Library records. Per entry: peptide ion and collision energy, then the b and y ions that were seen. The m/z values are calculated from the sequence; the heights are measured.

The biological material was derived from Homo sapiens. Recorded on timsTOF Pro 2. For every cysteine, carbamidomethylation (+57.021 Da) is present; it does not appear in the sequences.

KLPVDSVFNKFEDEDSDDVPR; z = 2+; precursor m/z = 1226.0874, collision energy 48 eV
371.2401	81	y3
486.2671	100	y4
553.3344	73	b5
640.3665	30	b6
688.3260	72	y6
739.4349	77	b7
803.3530	83	y7
1451.6285	64	y12

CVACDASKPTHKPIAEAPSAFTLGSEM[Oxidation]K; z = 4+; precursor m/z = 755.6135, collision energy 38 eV
260.1064	42	b2
331.1435	74	b3
340.6678	91	y6 2+
464.7259	45	y8 2+
491.1741	46	b4
510.2228	41	y4
567.2443	100	y5
592.2868	72	y11 2+
606.2010	48	b5
627.8054	60	y12 2+
677.2382	25	b6
680.3284	63	y6
692.3267	83	y13 2+
764.2702	28	b7
781.3760	84	y7
783.3818	35	b14 2+
784.3873	48	y15 2+
883.4216	57	b16 2+
892.3652	21	b8
918.9402	46	b17 2+
928.4445	39	y8
999.4816	27	y9
1010.9826	40	b19 2+
1046.5011	68	b20 2+
1086.5135	39	y10
1170.5592	71	b22 2+
1183.5664	29	y11

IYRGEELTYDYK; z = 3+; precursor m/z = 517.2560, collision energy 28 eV
310.1761	95	y2
374.6848	69	b6 2+
425.2031	35	y3
433.2558	56	b3
481.7507	85	b8 2+
490.2773	29	b4
588.2664	100	y4
619.3198	41	b5
637.3066	35	y10 2+
689.3141	55	y5
718.8383	59	y11 2+
748.3624	75	b6
802.3981	45	y6
861.4465	41	b7
931.4407	42	y7

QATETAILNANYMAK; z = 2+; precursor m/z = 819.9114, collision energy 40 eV
512.2537	100	y4
697.3338	67	y6
715.3621	67	b7
811.3767	59	y7
924.4608	38	y8
1037.5448	44	y9
1127.5691	75	b11
1209.6296	73	y11
1439.7198	42	y13

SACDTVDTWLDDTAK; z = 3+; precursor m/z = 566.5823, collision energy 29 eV
218.1499	14	y2
434.2245	21	y4
475.2349	73	y8 2+
535.1817	100	b5
549.2515	87	y5
634.2501	80	b6
662.3356	74	y6
749.2770	78	b7
848.4149	58	y7
850.3247	45	b8
949.4625	39	y8
1064.4895	25	y9

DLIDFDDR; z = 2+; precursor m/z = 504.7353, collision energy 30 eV
229.1183	15	b2
290.1459	42	y2
342.2024	13	b3
552.2413	45	y4
667.2682	100	y5
780.3522	34	y6

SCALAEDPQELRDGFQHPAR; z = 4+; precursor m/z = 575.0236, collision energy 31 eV
248.0699	43	b2
319.1071	31	b3
343.2088	48	y3
432.1911	39	b4
480.2677	37	y4
503.2282	28	b5
542.2758	97	y9 2+
598.8178	51	y10 2+
608.3263	27	y5
632.2708	9	b6
663.3391	52	y11 2+
727.3684	33	y12 2+
747.2978	34	b7
755.3947	21	y6
775.8948	100	y13 2+
812.4162	25	y7
833.4083	44	y14 2+
897.9295	49	y15 2+
927.4431	20	y8
933.4481	58	y16 2+
989.9901	56	y17 2+
1025.5087	25	y18 2+

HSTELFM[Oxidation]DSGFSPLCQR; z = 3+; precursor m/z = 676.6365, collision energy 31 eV
225.0982	38	b2
303.1775	100	y2
337.1761	65	y5 2+
358.1741	60	b6 2+
380.6922	81	y6 2+
431.6918	30	b7 2+
455.1885	77	b4
463.2082	39	y3
482.7371	55	y8 2+
489.2053	50	b8 2+
532.7213	71	b9 2+
568.2725	50	b5
576.2922	33	y4
583.7666	75	y10 2+
634.7662	55	b11 2+
673.3450	99	y5
678.2823	55	b12 2+
715.3409	69	b6
760.3770	95	y6
862.3763	48	b7
863.3660	69	b15 2+
907.4454	39	y7
964.4669	43	y8
977.4033	38	b8
1051.4989	7	y9
1064.4353	31	b9
1121.4568	47	b10
1166.5259	50	y10
1268.5253	40	b11

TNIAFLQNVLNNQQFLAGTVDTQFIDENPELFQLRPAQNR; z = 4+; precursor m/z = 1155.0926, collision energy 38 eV
216.0979	61	b2
329.1819	53	b3
400.2191	36	b4
547.2875	100	b5
660.3715	61	b6
734.9046	18	y12 2+
788.4301	63	b7
791.9261	62	y13 2+
902.4730	6	b8
913.9608	59	y15 2+
970.5029	85	y16 2+
1001.5414	38	b9
1044.0371	63	y17 2+
1108.0664	32	y18 2+
1114.6255	46	b10
1216.1036	31	y20 2+
1380.1910	12	y24 2+

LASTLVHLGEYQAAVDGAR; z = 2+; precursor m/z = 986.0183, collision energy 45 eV
303.1775	100	y3
373.2082	40	b4
517.2729	37	y5
585.3607	44	b6
588.3100	52	y6
659.3471	28	y7
722.4196	30	b7
787.4057	35	y8
835.5036	35	b8
892.5251	36	b9
950.4690	46	y9
1021.5677	25	b10
1079.5116	38	y10
1136.5331	43	y11
1249.6172	23	y12
1383.7267	35	b13
1386.6760	44	y13
1454.7638	31	b14

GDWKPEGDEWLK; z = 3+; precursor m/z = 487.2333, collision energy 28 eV
551.2824	66	y9 2+
575.3188	100	y4
747.3672	77	y6
876.4098	28	y7
973.4625	40	y8